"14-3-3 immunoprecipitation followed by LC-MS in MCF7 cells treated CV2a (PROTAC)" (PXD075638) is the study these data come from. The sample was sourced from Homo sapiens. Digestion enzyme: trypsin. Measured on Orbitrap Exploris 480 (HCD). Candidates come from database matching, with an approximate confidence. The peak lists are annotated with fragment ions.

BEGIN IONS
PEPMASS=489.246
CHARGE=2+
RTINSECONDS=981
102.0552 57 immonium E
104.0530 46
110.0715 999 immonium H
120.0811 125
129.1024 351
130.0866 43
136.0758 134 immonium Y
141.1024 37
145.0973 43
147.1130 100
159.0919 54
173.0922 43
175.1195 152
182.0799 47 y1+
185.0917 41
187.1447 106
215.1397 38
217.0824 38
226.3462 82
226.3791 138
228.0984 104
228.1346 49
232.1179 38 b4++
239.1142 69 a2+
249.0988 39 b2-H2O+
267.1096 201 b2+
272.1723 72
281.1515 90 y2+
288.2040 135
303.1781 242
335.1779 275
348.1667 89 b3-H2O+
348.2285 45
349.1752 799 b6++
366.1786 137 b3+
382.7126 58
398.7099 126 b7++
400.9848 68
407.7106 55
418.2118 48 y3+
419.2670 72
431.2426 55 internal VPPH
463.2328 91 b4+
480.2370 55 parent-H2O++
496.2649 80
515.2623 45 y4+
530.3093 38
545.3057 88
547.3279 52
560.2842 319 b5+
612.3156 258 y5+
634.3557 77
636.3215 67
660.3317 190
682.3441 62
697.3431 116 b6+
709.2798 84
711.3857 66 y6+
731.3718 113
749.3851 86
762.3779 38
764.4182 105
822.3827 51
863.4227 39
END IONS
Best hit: HEVPPHVY (confident)
Calculated monoisotopic mass: 976.4767 Da | Matched intensity: 51% | Cleavages seen: 6 of 7 | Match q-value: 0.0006 | Organism: Homo sapiens | Neutral mass: 976.477 Da | Termini: one end was not made by the enzyme | Stretches of unproven order: H1-E2